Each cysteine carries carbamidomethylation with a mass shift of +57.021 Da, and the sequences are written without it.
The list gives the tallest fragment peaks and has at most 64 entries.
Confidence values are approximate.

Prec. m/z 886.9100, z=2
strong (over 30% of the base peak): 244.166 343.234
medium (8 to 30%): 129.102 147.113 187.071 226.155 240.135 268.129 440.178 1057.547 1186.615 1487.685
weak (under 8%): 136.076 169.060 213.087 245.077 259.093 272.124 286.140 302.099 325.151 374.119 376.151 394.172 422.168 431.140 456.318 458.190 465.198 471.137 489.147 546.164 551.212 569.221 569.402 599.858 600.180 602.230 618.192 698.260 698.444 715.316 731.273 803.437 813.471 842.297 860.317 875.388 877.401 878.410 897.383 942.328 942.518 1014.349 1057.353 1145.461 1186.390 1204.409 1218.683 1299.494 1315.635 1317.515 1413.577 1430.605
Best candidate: Q(deam)GVGDEEDEDEIIVPK, very high, 99%
Molecular formula: C74H117N17O33 | Monoisotopic mass: 1771.8000 Da | Share of listed intensity explained: 74% | Species: Homo sapiens | Measured neutral mass: 1771.805 Da | Stretches of unproven order: Q1-G2, G4-D5
Peak identities: 129.102 = y1-H2O, 147.113 = y1, 169.060 = b2-H2O, 187.071 = b2, 226.155 = y2-H2O, 244.166 = y2, 245.077 = internal DE, 259.093 = internal EE, 268.129 = b3-H2O, 272.124 = internal VGD, 286.140 = b3, 302.099 = internal GDE, 325.151 = b4-H2O, 343.234 = y3, 374.119 = internal DEE, 431.140 = internal GDEE, 440.178 = b5-H2O, 456.318 = y4, 458.190 = b5, 489.147 = internal DEED, 569.221 = b6-H2O, 569.402 = y5, 698.260 = b7-H2O, 698.444 = y6, 813.471 = y7, 942.328 = b9-H2O, 942.518 = y8, 1057.353 = b10-H2O, 1057.547 = y9, 1204.409 = b11, 1299.494 = b12-H2O, 1315.635 = y11, 1487.685 = y13

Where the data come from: The sample analysed here came from Homo sapiens. Fragmentation by HCD.